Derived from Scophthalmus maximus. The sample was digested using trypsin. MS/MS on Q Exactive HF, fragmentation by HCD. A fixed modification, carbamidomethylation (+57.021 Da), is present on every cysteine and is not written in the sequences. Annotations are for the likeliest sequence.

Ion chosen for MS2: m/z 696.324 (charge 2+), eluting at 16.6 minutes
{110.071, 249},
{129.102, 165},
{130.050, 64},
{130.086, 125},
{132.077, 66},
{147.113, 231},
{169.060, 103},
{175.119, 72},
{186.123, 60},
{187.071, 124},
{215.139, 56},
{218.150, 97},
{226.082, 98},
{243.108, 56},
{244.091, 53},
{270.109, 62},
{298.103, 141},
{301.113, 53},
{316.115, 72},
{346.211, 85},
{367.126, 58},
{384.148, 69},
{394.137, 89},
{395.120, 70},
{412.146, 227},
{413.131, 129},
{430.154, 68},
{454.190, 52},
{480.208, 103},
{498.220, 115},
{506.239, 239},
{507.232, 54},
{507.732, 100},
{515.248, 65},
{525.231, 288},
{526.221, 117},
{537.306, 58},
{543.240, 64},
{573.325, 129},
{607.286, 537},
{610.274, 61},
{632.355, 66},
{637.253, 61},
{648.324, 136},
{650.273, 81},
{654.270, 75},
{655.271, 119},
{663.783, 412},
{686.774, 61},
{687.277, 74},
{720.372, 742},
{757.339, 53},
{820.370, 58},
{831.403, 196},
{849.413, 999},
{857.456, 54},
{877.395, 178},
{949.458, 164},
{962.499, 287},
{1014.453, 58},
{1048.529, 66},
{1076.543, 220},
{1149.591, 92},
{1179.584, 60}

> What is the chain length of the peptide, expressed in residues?
Length: 12 residues.

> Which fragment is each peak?
129.10 is y1-H2O | 130.09 is y1-NH3 | 147.11 is y1 | 169.06 is b2-H2O | 187.07 is b2 | 215.14 is int(LT) | 218.15 is y2 | 226.08 is int(EN-H2O) | 244.09 is int(EN) | 298.10 is b3-H2O | 301.11 is int(GEN) | 316.12 is b3 | 346.21 is y3 | 412.15 is b4-H2O | 413.13 is b4-NH3 | 430.15 is b4 | 506.24 is y4 | 515.25 is a5 | 525.23 is b5-H2O | 543.24 is b5 | 607.29 is y5 | 654.27 is b6-H2O | 720.37 is y6 | 831.40 is y7-H2O | 849.41 is y7 | 962.50 is y8 | 1076.54 is y9

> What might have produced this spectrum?
EGENLELTCQAK (confidence 0.99)

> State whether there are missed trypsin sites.
It has none.